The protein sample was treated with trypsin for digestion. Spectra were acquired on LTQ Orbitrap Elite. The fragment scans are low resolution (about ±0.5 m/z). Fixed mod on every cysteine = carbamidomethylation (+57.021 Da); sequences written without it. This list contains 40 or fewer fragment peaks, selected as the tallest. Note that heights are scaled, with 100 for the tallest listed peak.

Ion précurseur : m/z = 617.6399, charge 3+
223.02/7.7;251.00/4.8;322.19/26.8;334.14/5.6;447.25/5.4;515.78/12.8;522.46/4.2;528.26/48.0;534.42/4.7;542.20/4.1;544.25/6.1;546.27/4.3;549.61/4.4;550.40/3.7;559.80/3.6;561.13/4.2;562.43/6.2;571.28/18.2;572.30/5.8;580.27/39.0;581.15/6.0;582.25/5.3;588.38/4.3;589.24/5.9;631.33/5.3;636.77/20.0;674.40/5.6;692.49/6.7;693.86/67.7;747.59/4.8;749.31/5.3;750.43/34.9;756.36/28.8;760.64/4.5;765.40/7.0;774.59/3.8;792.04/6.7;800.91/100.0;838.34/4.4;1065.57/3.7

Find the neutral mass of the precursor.
1849.898 Da, obtained as 3 × (m/z − 1.00728).

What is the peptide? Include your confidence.
SYTLNIEGANTHLDFR
Estimated confidence: near certain
Next best: none found

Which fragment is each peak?
  322.19 y2
  515.78 y9^2+
  580.27 y10^2+
  636.77 y11^2+
  693.86 y12^2+
  750.43 y13^2+
  800.91 y14^2+
  251.00 b2
  692.49 b6
  765.40 b14^2+
  571.28 y10-H2O^2+
  334.14 b3-H2O
  447.25 b4-H2O
  674.40 b6-H2O
  756.36 b14-H2O^2+
  223.02 a2

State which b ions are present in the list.
b2, b6 and b14.